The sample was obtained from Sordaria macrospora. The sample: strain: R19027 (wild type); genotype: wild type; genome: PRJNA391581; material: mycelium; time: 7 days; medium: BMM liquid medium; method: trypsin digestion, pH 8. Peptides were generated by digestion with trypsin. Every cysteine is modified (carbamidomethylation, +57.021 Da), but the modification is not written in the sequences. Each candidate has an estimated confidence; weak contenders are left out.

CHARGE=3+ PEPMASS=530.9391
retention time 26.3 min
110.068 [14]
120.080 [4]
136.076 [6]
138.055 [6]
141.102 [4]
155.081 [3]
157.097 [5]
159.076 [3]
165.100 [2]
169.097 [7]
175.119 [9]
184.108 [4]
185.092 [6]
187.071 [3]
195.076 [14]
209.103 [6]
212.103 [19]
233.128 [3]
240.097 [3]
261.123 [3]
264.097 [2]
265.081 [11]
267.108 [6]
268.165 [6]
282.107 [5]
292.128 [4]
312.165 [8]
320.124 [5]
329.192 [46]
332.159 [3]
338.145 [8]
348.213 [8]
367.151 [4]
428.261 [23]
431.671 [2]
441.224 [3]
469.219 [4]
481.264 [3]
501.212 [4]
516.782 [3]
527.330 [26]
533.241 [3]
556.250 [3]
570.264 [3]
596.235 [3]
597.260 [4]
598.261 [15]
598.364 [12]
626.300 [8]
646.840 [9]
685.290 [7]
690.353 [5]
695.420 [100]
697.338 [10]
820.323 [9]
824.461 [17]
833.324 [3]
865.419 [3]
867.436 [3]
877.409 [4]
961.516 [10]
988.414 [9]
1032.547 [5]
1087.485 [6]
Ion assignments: 175.12: y1+ +R, 329.19: y3+ +PG, 165.10: y3++, 428.26: y4+ +V, 527.33: y5+ +V, 598.36: y6+ +A, 695.42: y7+ +P, 348.21: y7++, 824.46: y8+ +E, 961.52: y9+ +H, 481.26: y9++, 1032.55: y10+ +A, 516.78: y10++, 646.84: y12++ +PY, 690.35: y13++ +S, 212.10: b2+ +NP, 312.17: y3-NH3+, 195.08: b2-NH3+, 282.11: b3-NH3+, 184.11: a2+, 141.10: internal PA-CO, 155.08: internal PG, 157.10: internal PS-CO, 169.10: internal PA, 185.09: internal PS, 209.10: internal AH, 233.13: internal PY-CO, 261.12: internal PY, 267.11: internal HE, 268.17: internal PAV, 332.16: internal PYA, 338.15: internal AHE, 469.22: internal PYAH, 501.21: internal YAHE, 598.26: internal PYAHE, 136.08: imm. Y
Best hit: NPSPYAHEPAVVPGR - secure, 99%
Molecular formula: C71H107N21O21 | Monoisotopic mass: 1589.7950 Da | Precursor error: +0.3 ppm | Backbone bonds with an ion: 11 of 14 | Protein match: Altered inheritance of mitochondria protein 21 (SMACR_03393, A0A8S8ZTY2) | Protein positions: 405-419 | Protein's organism: Sordaria macrospora | Measured neutral mass: 1589.795 Da | Order not fixed by the main ion series: N1-P2, P4-Y5, P13-G14